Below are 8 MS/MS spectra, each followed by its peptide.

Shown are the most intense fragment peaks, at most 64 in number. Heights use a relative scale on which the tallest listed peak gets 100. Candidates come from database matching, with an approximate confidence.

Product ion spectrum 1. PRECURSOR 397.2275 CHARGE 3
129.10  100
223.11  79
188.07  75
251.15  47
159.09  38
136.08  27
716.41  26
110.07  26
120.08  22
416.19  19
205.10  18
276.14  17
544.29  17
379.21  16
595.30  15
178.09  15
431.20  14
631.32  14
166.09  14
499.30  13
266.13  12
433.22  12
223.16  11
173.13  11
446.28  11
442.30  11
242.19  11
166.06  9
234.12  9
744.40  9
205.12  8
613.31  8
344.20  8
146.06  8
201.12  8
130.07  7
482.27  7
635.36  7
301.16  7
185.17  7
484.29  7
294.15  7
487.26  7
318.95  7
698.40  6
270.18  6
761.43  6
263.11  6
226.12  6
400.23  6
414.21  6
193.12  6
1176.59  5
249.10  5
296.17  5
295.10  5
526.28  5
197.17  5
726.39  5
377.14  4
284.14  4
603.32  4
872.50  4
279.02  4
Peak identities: 205.10 (y1), 446.28 (y3), 301.16 (b3), 416.19 (b4), 544.29 (b5), 631.32 (b6), 744.40 (b7), 872.50 (b8), 284.14 (b3-NH3), 526.28 (b5-H2O), 613.31 (b6-H2O), 726.39 (b7-H2O), 484.29 (b9-H2O(2+)), 603.32 (a6), 716.41 (a7), 159.09 (W immonium)
Call: GSRDKSIKLW
Certainty: near certain
Theoretical neutral mass: 1188.6615 Da; Share of listed intensity explained: 21%; Termini: one end was not made by the enzyme

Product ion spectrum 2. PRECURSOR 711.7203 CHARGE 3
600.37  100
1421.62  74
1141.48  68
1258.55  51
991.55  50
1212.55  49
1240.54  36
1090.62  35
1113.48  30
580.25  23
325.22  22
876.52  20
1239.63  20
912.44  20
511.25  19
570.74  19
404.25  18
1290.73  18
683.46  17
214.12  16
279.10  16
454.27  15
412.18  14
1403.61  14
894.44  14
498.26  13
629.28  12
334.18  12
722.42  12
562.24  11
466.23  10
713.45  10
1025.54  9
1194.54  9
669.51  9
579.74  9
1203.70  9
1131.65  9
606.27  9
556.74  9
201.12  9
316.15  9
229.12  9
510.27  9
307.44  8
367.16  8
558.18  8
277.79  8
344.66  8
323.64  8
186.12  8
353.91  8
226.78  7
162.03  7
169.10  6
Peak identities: 404.25 (y3), 600.37 (y5), 713.45 (y6), 876.52 (y7), 991.55 (y8), 1090.62 (y9), 1203.70 (y10), 1290.73 (y11), 412.18 (b4-NH3), 510.27 (b5-H2O), 511.25 (b5-NH3), 912.44 (b9-H2O), 1025.54 (b10-H2O), 1239.63 (b12-H2O), 316.15 (internal SDI), 325.22 (internal PVK), 454.27 (internal PVKE)
Call: QSVNVSDISLVDYIPVKEK
Certainty: very likely
Theoretical neutral mass: 2132.1365 Da; Share of listed intensity explained: 38%; Termini: one end was not made by the enzyme

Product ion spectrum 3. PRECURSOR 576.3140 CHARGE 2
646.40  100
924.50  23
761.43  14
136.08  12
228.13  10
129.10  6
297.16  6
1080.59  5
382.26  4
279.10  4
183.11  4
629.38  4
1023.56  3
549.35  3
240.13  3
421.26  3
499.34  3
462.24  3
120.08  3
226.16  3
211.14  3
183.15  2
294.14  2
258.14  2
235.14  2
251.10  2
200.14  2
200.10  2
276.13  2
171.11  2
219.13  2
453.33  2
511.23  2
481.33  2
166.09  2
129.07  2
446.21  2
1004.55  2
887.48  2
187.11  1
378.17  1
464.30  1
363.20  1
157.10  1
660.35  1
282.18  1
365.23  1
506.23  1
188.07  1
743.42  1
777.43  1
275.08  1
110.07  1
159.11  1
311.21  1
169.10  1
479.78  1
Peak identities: 166.09 (y1), 421.26 (y3), 549.35 (y4), 646.40 (y5), 761.43 (y6), 924.50 (y7), 1023.56 (y8), 1080.59 (y9), 129.07 (b2), 228.13 (b3), 506.23 (b5), 887.48 (b8), 629.38 (y5-NH3), 743.42 (y6-H2O), 200.14 (a3), 129.10 (internal GV-CO), 157.10 (internal GV), 226.16 (internal PK), 251.10 (internal YD-CO), 279.10 (internal YD), 378.17 (internal VYD), 382.26 (internal PKR), 481.33 (internal PKRV), 120.08 (F immonium), 136.08 (Y immonium)
Call: AGVYDPKRVF
Certainty: near certain
Theoretical neutral mass: 1150.6135 Da; Share of listed intensity explained: 78%; Termini: one end was not made by the enzyme

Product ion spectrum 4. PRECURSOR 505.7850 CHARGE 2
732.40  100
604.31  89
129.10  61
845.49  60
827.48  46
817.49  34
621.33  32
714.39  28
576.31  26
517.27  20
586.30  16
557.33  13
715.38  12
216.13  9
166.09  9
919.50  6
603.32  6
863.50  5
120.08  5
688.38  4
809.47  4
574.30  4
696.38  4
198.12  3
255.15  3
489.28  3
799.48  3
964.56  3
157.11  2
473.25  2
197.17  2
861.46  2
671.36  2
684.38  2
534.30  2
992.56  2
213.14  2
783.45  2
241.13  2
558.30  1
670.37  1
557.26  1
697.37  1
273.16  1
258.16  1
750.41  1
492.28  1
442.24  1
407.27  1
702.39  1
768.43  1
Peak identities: 166.09 (y1), 407.27 (y3), 258.16 (b2), 517.27 (b5), 604.31 (b6), 732.40 (b7), 845.49 (b8), 241.13 (b2-NH3), 442.24 (b4-H2O), 586.30 (b6-H2O), 714.39 (b7-H2O), 715.38 (b7-NH3), 827.48 (b8-H2O), 489.28 (a5), 576.31 (a6), 817.49 (a8), 198.12 (internal SK-H2O), 216.13 (internal SK), 255.15 (internal GSK-H2O), 273.16 (internal GSK), 120.08 (F immonium)
Call: RTTTGSKIF
Certainty: near certain
Theoretical neutral mass: 1009.5556 Da; Share of listed intensity explained: 73%; Termini: one end was not made by the enzyme

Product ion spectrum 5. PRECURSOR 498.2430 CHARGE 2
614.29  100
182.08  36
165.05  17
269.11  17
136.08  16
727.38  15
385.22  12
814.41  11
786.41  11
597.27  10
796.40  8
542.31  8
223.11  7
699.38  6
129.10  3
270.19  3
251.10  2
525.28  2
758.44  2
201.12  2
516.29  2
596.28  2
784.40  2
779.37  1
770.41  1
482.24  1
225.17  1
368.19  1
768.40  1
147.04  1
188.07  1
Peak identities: 182.08 (y1), 269.11 (y2), 270.19 (b2), 385.22 (b3), 614.29 (b5), 727.38 (b6), 814.41 (b7), 251.10 (y2-H2O), 368.19 (b3-NH3), 482.24 (b4-NH3), 596.28 (b5-H2O), 597.27 (b5-NH3), 796.40 (b7-H2O), 699.38 (a6), 786.41 (a7), 201.12 (internal LS), 136.08 (Y immonium)
Call: RLDNDLSY
Certainty: near certain
Theoretical neutral mass: 994.4720 Da; Share of listed intensity explained: 84%; Termini: one end was not made by the enzyme

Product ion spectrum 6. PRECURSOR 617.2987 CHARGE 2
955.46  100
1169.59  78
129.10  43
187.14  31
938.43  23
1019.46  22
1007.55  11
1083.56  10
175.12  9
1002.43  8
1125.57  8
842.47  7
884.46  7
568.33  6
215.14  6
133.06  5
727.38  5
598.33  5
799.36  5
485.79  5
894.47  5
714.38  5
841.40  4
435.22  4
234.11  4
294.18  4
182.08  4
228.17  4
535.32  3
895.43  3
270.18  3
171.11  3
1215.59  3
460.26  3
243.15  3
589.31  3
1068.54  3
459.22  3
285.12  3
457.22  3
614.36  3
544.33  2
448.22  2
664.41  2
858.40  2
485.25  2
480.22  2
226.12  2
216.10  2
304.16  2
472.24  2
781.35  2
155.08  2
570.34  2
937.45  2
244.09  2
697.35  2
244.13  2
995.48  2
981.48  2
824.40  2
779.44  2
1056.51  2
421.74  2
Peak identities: 175.12 (y1), 304.16 (y2), 460.26 (y3), 589.31 (y4), 1019.46 (y8), 215.14 (b2), 858.40 (y7-CH4SO), 955.46 (y8-CH4SO), 1002.43 (y8-NH3), 1068.54 (y9-CH4SO), 294.18 (b3-H2O), 995.48 (b9-CH4SO), 187.14 (a2)
Call: TLPGM[Oxidation]EERER
Certainty: very likely
Theoretical neutral mass: 1232.5819 Da; Share of listed intensity explained: 38%; Termini: one end was not made by the enzyme

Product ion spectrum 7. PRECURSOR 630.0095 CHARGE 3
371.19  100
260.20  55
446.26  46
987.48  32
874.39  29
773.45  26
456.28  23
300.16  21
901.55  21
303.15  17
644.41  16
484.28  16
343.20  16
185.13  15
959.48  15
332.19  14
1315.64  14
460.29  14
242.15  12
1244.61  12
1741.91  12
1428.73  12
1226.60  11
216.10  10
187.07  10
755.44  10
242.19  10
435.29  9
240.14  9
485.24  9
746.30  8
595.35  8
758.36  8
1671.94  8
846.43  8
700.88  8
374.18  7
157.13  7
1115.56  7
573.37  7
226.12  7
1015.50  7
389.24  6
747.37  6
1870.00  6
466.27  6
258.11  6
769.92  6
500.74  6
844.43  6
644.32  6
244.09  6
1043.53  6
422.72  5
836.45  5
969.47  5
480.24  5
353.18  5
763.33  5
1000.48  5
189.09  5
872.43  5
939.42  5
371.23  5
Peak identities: 332.19 (y3), 460.29 (y4), 573.37 (y5), 644.41 (y6), 773.45 (y7), 901.55 (y8), 1671.94 (y14), 746.30 (b6), 874.39 (b7), 987.48 (b8), 1115.56 (b9), 1244.61 (b10), 1428.73 (b12), 1741.91 (b15), 755.44 (y7-H2O), 969.47 (b8-H2O), 485.24 (b8-H2O(2+)), 1226.60 (b10-H2O), 769.92 (b13-H2O(2+)), 189.09 (a2), 959.48 (a8), 371.23 (internal EKI)
Call: TDEDREKIKEAIKNAK
Certainty: near certain
Theoretical neutral mass: 1887.0062 Da; Share of listed intensity explained: 34%; Termini: one end was not made by the enzyme

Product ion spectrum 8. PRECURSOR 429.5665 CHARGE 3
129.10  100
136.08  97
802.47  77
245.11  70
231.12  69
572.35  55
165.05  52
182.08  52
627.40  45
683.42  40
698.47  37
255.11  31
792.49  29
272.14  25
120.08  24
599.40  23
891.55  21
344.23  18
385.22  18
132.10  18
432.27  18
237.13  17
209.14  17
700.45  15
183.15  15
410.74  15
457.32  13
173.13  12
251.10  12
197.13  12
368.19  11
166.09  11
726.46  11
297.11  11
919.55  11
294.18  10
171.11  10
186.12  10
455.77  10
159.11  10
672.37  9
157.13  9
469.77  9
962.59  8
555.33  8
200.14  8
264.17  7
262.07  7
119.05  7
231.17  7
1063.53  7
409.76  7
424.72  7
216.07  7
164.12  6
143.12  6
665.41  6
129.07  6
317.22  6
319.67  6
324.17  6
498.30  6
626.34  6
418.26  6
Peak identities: 182.08 (y1), 297.11 (y2), 272.14 (b2), 385.22 (b3), 498.30 (b4), 555.33 (b5), 683.42 (b6), 410.74 (b7(2+)), 919.55 (b8), 255.11 (b2-NH3), 368.19 (b3-NH3), 665.41 (b6-H2O), 802.47 (b7-H2O), 891.55 (a8), 136.08 (Y immonium)
Call: DRILGKHVADY
Certainty: near certain
Theoretical neutral mass: 1285.6779 Da; Share of listed intensity explained: 32%; Termini: one end was not made by the enzyme

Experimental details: The sample material stems from Caenorhabditis elegans. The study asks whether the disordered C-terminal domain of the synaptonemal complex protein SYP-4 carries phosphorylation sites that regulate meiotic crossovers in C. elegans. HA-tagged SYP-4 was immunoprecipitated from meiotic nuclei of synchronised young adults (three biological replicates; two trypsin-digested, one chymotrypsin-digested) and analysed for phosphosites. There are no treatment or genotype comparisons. Digestion was done with chymotrypsin.